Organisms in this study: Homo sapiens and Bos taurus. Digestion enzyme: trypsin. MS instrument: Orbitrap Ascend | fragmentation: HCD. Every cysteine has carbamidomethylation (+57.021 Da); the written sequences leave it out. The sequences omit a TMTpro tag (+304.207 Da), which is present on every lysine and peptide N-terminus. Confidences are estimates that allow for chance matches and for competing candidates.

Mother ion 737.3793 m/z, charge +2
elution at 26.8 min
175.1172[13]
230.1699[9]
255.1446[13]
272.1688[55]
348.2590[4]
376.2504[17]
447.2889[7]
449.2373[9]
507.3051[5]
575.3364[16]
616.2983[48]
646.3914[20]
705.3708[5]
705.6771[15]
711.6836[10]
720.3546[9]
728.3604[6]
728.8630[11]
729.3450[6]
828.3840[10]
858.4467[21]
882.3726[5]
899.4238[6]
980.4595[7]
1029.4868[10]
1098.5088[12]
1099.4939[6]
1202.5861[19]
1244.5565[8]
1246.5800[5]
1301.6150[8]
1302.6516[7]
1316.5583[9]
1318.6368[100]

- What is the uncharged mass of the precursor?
  A neutral mass of 1472.744 Da follows from (m/z − 1.00728) × 2.

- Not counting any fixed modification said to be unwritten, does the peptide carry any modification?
  No, there is none to report.

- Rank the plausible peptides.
  AAQAPDGASEPR
Reliability: 0.99

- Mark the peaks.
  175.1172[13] y1
230.1699[9] ?
255.1446[13] y2-NH3
272.1688[55] y2
348.2590[4] a1
376.2504[17] b1
447.2889[7] b2
449.2373[9] ?
507.3051[5] ?
575.3364[16] b3
616.2983[48] y6
646.3914[20] b4
705.3708[5] ?
705.6771[15] ?
711.6836[10] ?
720.3546[9] ?
728.3604[6] p-H2O^2
728.8630[11] p-NH3^2
729.3450[6] ?
828.3840[10] y8
858.4467[21] b6
882.3726[5] y9-NH3
899.4238[6] y9
980.4595[7] ?
1029.4868[10] ?
1098.5088[12] y11
1099.4939[6] ?
1202.5861[19] b10
1244.5565[8] ?
1246.5800[5] ?
1301.6150[8] ?
1302.6516[7] ?
1316.5583[9] ?
1318.6368[100] ?